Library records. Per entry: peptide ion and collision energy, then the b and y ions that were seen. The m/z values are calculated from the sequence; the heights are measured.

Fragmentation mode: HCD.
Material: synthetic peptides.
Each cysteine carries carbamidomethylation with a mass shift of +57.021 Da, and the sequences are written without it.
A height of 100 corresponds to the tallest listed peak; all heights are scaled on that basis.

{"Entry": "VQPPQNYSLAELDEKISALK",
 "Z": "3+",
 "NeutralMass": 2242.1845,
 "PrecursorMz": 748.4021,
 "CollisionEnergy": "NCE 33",
 "peaks": [[1416.794,4,"y13"],[1216.678,9,"y11"],[1145.641,7,"y10"],[1016.599,10,"y9"],[1008.536,100,"y18(2+)"],[960.010,15,"y17(2+)"],[911.483,4,"y16(2+)"],[903.515,22,"y8"],[847.454,3,"y15(2+)"],[790.432,1,"y14(2+)"],[788.488,11,"y7"],[708.901,3,"y13(2+)"],[665.385,1,"y12(2+)"],[659.445,7,"y6"],[608.843,4,"y11(2+)"],[573.324,4,"y10(2+)"],[531.350,12,"y5"],[508.803,8,"y9(2+)"],[452.261,4,"y8(2+)"],[418.266,16,"y4"],[394.747,5,"y7(2+)"],[331.234,4,"y3"],[330.226,1,"y6(2+)"],[260.197,5,"y2"],[228.134,36,"b2"],[147.113,13,"y1"]]}

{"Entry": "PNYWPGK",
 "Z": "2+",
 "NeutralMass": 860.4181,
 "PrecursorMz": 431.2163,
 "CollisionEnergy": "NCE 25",
 "peaks": [[764.373,50,"y6"],[715.320,4,"b6"],[658.298,4,"b5"],[650.330,30,"y5"],[561.246,10,"b4"],[487.266,21,"y4"],[375.166,19,"b3"],[301.187,100,"y3"],[212.103,35,"b2"],[204.134,12,"y2"],[147.113,24,"y1"]]}

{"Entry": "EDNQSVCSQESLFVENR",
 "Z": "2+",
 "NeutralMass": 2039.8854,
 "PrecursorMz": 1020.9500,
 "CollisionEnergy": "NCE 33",
 "peaks": [[1554.722,19,"y13"],[1467.690,21,"y12"],[1368.621,100,"y11"],[1208.591,60,"y10"],[1177.443,2,"b10"],[1121.559,24,"y9"],[1048.400,1,"b9"],[993.500,40,"y8"],[864.457,55,"y7"],[777.425,26,"y6"],[673.279,10,"b6"],[664.341,80,"y5"],[574.210,17,"b5"],[517.273,70,"y4"],[487.178,16,"b4"],[418.204,85,"y3"],[359.120,15,"b3"],[289.162,63,"y2"],[245.077,8,"b2"],[175.119,20,"y1"]]}

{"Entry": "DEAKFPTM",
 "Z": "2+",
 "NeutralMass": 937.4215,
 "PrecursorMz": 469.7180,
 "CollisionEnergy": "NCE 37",
 "peaks": [[694.359,8,"y6"],[688.330,3,"b6"],[623.322,8,"y5"],[591.277,59,"b5"],[495.227,31,"y4"],[444.209,14,"b4"],[348.159,100,"y3"],[316.114,15,"b3"],[251.106,42,"y2"],[245.077,78,"b2"],[150.058,87,"y1"]]}

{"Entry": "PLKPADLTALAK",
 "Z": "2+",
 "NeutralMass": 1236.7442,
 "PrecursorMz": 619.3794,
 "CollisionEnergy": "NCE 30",
 "peaks": [[1140.699,2,"y11"],[1027.615,12,"y10"],[907.525,2,"b9"],[899.520,100,"y9"],[616.403,4,"y6"],[570.853,2,"y11(2+)"],[514.311,29,"y10(2+)"],[450.263,5,"y9(2+)"],[339.239,11,"b3"],[331.234,2,"y3"],[218.150,5,"y2"],[211.144,21,"b2"],[147.113,13,"y1"]]}

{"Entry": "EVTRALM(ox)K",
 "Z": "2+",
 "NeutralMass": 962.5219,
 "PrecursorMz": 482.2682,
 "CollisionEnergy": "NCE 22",
 "peaks": [[817.424,100,"b7"],[735.418,56,"y6"],[670.388,38,"b6"],[417.747,85,"y7(2+)"],[409.215,32,"b7(2+)"],[294.148,46,"y2"],[147.113,99,"y1"]]}

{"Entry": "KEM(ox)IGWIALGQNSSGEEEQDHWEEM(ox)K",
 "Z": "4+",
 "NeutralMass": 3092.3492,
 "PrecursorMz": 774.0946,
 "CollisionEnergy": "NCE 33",
 "peaks": [[1018.400,34,"y17(2+)"],[990.399,14,"y7"],[945.486,100,"b8"],[925.860,29,"y15(2+)"],[874.449,52,"b7"],[868.839,27,"y14(2+)"],[825.323,22,"y13(2+)"],[781.807,21,"y12(2+)"],[761.365,84,"b6"],[738.313,23,"y5"],[575.286,15,"b5"],[552.233,24,"y4"],[518.264,11,"b4"],[473.247,17,"b8(2+)"],[437.728,10,"b7(2+)"],[423.191,14,"y3"],[405.180,13,"b3"],[381.186,25,"b6(2+)"],[294.148,31,"y2"],[212.099,7,"y3(2+)"],[147.113,30,"y1"]]}

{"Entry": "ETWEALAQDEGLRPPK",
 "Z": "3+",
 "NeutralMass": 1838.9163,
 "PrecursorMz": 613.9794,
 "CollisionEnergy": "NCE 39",
 "peaks": [[1294.711,8,"y12"],[1223.674,11,"y11"],[1110.590,59,"y10"],[1039.553,44,"y9"],[911.495,100,"y8"],[796.468,79,"y7"],[712.381,12,"y13(2+)"],[667.425,94,"y6"],[647.859,11,"y12(2+)"],[617.257,3,"b5"],[612.341,13,"y11(2+)"],[610.404,15,"y5"],[555.799,27,"y10(2+)"],[520.280,12,"y9(2+)"],[497.319,37,"y4"],[456.251,21,"y8(2+)"],[417.177,4,"b3"],[398.737,5,"y7(2+)"],[341.218,87,"y3"],[334.216,5,"y6(2+)"],[244.166,37,"y2"],[231.098,14,"b2"],[171.113,9,"y3(2+)"],[147.113,67,"y1"]]}

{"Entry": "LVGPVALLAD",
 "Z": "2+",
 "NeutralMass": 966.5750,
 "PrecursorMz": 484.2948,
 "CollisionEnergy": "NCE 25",
 "peaks": [[763.508,53,"b8"],[650.424,100,"b7"],[537.340,39,"b6"],[466.302,28,"b5"],[205.082,71,"y2"],[134.045,40,"y1"]]}

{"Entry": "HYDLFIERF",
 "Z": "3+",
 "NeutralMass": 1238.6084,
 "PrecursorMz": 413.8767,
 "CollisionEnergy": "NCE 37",
 "peaks": [[711.382,18,"y5"],[564.314,100,"y4"],[529.241,43,"b4"],[451.230,79,"y3"],[416.156,96,"b3"],[322.187,21,"y2"],[301.130,45,"b2"],[166.086,52,"y1"]]}